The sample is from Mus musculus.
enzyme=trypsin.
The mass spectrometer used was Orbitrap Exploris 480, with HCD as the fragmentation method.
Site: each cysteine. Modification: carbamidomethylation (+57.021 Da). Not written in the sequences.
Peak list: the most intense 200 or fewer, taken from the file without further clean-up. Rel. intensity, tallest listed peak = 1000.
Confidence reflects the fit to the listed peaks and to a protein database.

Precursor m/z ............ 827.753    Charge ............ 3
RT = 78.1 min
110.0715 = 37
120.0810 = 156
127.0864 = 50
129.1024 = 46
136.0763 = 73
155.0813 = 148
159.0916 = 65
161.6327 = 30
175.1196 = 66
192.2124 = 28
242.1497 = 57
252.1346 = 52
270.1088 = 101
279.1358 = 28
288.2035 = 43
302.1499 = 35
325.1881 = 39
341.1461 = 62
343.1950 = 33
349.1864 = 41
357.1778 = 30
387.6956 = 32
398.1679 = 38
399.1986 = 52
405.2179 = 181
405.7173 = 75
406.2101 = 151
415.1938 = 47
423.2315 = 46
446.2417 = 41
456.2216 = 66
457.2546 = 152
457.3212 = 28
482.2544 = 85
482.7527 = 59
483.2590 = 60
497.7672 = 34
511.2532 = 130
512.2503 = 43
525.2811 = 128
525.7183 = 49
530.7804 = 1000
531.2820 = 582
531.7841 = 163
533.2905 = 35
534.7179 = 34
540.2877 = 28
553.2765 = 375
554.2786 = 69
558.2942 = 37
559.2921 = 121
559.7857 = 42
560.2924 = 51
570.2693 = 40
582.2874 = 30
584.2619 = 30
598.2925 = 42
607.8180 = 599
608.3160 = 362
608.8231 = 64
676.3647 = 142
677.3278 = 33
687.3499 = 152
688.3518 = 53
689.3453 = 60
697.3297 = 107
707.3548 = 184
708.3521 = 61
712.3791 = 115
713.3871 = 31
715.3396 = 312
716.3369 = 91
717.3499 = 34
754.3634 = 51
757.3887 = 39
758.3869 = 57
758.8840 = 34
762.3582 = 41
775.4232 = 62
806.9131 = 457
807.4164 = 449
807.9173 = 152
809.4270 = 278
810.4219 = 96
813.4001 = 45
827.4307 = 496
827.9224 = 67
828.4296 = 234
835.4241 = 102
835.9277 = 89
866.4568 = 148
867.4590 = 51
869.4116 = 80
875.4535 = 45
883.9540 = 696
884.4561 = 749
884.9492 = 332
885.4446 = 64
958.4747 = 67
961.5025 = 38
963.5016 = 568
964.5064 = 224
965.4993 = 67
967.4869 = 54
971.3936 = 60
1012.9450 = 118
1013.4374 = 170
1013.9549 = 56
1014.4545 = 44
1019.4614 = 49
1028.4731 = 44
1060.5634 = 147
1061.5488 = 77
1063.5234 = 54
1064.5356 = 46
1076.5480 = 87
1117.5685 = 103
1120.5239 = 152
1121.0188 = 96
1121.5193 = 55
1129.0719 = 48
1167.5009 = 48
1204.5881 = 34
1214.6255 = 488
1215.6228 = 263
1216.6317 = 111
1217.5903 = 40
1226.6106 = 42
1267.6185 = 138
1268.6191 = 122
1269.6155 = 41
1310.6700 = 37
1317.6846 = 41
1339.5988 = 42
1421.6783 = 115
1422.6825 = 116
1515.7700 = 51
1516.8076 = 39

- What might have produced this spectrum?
  GFPGDAGLPGPPGFPGPPGPPGTPGQR
Probability correct: 99%

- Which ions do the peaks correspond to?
  - immonium F, 120.0810
- int(PG-CO), 127.0864
- int(PG), 155.0813
- y1+, 175.1196
- int(AGL), 242.1497
- int(PGP), 252.1346
- int(PGD), 270.1088
- b3+, 302.1499
- int(GLPG), 325.1881
- int(PGDA), 341.1461
- int(PGPP), 349.1864
- int(DAGL), 357.1778
- int(PGDAG), 398.1679
- y8++, 405.2179
- y8++ iso1, 405.7173
- int(PGPPG), 406.2101
- int(PPGPP), 446.2417
- int(PGFPG), 456.2216
- y4+, 457.2546
- y10++, 482.2544
- y10++ iso1, 482.7527
- y10++ iso2, 483.2590
- int(PGDAGL), 511.2532
- y11++, 530.7804
- y11++ iso1, 531.2820
- y11++ iso2, 531.7841
- y5-H2O+, 540.2877
- int(PGPPGF), 553.2765
- int(PGPPGF) iso1, 554.2786
- y5+, 558.2942
- y12++, 559.2921
- y6-NH3+, 598.2925
- y13++, 607.8180
- y13++ iso1, 608.3160
- y13++ iso2, 608.8231
- a8+, 687.3499
- a8+ iso1, 688.3518
- b8-H2O+, 697.3297
- y7+, 712.3791
- y7+ iso1, 713.3871
- b8+, 715.3396
- b8+ iso1, 716.3369
- y16++, 758.3869
- y16++ iso1, 758.8840
- y17++, 806.9131
- y17++ iso1, 807.4164
- y17++ iso2, 807.9173
- y8+, 809.4270
- y18++, 835.4241
- y18++ iso1, 835.9277
- y9+, 866.4568
- y9+ iso1, 867.4590
- b10+, 869.4116
- y19-NH3++, 875.4535
- y19++, 883.9540
- y19++ iso1, 884.4561
- y10+, 963.5016
- y10+ iso1, 964.5064
- y11+, 1060.5634
- b12+, 1063.5234
- b12+ iso1, 1064.5356
- y12+, 1117.5685
- b13+, 1120.5239
- b13+ iso1, 1121.5193
- y13+, 1214.6255
- y13+ iso1, 1215.6228
- y13+ iso2, 1216.6317
- b14+, 1267.6185
- b14+ iso1, 1268.6191
- b14+ iso2, 1269.6155
- b16+, 1421.6783
- b16+ iso1, 1422.6825
- y16+, 1515.7700